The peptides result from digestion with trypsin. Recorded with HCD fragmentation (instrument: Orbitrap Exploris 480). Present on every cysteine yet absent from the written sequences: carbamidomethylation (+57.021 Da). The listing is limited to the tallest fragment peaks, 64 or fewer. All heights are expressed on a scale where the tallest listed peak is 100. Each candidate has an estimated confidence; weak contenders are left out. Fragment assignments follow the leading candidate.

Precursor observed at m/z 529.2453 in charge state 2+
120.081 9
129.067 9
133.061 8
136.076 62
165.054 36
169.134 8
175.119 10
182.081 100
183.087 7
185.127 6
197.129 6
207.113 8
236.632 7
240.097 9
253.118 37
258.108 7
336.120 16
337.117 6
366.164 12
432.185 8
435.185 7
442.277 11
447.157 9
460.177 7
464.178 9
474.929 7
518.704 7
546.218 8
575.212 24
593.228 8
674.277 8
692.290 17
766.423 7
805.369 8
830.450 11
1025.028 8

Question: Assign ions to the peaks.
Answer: 136.076 (Y immonium), 182.081 (y1), 185.127 (int IA), 240.097 (b2-H2O), 253.118 (y2), 258.108 (b2), 336.120 (int GYD), 435.185 (int GYDV), 460.177 (b4-H2O), 464.178 (int QGYD), 575.212 (b5-H2O), 593.228 (b5), 674.277 (b6-H2O), 692.290 (b6), 805.369 (b7)

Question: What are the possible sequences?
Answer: EQGYDVIAY - secure

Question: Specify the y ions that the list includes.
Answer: y1 and y2.

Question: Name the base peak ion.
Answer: m/z 182.081 represents y1, namely the last residue (Y), charge 1+.

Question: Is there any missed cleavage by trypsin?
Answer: Count: 0.

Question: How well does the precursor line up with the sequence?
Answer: theoretical_mz=529.2455; error=-0.3 ppm.